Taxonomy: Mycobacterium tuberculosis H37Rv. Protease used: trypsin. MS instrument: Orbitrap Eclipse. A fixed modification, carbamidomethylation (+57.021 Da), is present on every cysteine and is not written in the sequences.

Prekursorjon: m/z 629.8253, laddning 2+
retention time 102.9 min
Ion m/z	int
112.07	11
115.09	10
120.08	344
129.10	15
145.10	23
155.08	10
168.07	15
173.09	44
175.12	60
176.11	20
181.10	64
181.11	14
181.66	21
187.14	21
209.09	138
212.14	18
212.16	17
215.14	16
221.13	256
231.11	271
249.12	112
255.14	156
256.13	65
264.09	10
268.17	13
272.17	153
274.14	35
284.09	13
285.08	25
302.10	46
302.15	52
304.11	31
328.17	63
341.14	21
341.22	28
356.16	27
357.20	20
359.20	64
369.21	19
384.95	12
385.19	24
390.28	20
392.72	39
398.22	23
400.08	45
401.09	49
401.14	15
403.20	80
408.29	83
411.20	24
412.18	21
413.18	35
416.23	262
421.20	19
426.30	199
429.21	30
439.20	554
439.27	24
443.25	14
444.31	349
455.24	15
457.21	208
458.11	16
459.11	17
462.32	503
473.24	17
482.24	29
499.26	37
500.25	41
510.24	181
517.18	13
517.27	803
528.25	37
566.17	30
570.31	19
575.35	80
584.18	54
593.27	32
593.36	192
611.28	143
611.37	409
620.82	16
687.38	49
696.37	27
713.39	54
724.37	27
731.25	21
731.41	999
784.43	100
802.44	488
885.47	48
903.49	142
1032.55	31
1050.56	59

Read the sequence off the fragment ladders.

Neutral precursor mass: 1257.636 Da, from m/z 629.8253 at charge 2+.

The y series goes from the C-terminus, and its starting value is water plus a proton (19.018):
y1 175.12: +156.10 = R
y2 272.17: +97.05 = P
y3 359.20: +87.03 = S
y4 416.23: +57.03 = G
y5 517.27: +101.04 = T
y7 731.41: +214.14 = a gap, perhaps L/I + T
y8 802.44: +71.03 = A
y9 903.49: +101.05 = T
y10 1050.56: +147.07 = F
Difference between MH+ and the last y ion: 208.08 = a gap, perhaps A + H

b series | from N-terminus | start H+ (1.007):
b2 209.09: +208.08 = a gap, perhaps A + H
b3 356.16: +147.07 = F
b4 457.21: +101.05 = T
b5 528.25: +71.04 = A

Reading, N- to C-terminus: [208.08]FTA[214.14]TGSPR (unresolved stretches are given as masses).

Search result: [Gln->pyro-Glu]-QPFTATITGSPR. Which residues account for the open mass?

208.08 = [Gln->pyro-Glu]-QP (calculated 208.085)
214.14 = TI (calculated 214.132)
Peptide mass: 1257.635 Da (calculated).

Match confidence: high
Fragment matches: 120.08 immonium F, 145.10 internal TA-CO, 155.08 internal TA-H2O, 173.09 internal TA, 175.12 y1+, 181.10 a2+, 187.14 internal TI-CO, 209.09 b2+, 215.14 internal TI, 221.13 internal FT-CO, 231.11 internal FT-H2O, 249.12 internal FT, 255.14 y2-NH3+, 256.13 internal TAT-H2O, 272.17 y2+, 274.14 internal TAT, 328.17 a3+, 356.16 b3+, 357.20 y7-H2O++, 359.20 y3+, 392.72 y8-H2O++, 398.22 y4-H2O+, 416.23 y4+, 429.21 a4+, 439.20 b4-H2O+, 443.25 y9-H2O++, 457.21 b4+, 499.26 y5-H2O+, 500.25 a5+, 510.24 b5-H2O+, 517.27 y5+, 528.25 b5+, 611.28 b6-H2O+, 620.82 parent-H2O++, 713.39 y7-H2O+, 724.37 b7-H2O+, 731.41 y7+, 784.43 y8-H2O+, 802.44 y8+, 885.47 y9-H2O+, 903.49 y9+, 1032.55 y10-H2O+, 1050.56 y10+